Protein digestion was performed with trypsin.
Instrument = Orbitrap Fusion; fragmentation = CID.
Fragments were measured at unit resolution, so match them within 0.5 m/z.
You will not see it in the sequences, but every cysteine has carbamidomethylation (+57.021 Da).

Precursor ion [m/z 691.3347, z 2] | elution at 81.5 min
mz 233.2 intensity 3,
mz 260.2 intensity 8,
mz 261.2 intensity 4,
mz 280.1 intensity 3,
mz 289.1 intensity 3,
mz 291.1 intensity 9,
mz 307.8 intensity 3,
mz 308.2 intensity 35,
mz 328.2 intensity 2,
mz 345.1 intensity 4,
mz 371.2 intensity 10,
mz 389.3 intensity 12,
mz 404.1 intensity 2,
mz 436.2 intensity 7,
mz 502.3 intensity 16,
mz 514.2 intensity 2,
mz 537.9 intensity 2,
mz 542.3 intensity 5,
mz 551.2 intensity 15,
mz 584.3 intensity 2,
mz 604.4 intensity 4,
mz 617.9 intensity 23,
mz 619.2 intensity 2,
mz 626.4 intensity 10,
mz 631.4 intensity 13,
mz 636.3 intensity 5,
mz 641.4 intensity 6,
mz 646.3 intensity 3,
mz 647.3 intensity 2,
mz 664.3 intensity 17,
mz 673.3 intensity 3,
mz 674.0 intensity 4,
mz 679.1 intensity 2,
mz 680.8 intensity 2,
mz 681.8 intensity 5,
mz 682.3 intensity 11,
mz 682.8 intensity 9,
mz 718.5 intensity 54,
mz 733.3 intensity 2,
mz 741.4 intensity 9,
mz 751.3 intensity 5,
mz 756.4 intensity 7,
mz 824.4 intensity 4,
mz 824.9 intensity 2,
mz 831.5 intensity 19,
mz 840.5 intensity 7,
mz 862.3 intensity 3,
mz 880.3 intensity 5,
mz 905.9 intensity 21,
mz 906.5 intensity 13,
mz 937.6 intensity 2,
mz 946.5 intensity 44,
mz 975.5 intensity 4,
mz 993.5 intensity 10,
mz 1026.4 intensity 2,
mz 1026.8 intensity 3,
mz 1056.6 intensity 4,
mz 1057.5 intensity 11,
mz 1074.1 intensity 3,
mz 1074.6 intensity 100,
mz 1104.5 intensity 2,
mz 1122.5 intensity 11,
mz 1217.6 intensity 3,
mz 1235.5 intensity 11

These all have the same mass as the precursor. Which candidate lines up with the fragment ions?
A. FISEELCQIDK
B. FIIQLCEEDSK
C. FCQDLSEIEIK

C

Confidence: 0.99
Fragment assignments: 260.2 [y2]; 280.1 [a2]; 291.1 [b2-NH3]; 308.2 [b2]; 371.2 [y3-H2O]; 389.3 [y3]; 436.2 [b3]; 502.3 [y4]; 551.2 [b4]; 617.9 [y10++]; 631.4 [y5]; 636.3 [a5]; 646.3 [b5-H2O]; 664.3 [b5]; 682.3 [p-H2O++]; 718.5 [y6]; 733.3 [b6-H2O]; 751.3 [b6]; 831.5 [y7]; 862.3 [b7-H2O]; 880.3 [b7]; 946.5 [y8]; 975.5 [b8-H2O]; 993.5 [b8]; 1056.6 [y9-H2O]; 1057.5 [y9-NH3]; 1074.6 [y9]; 1104.5 [b9-H2O]; 1122.5 [b9]; 1235.5 [b10]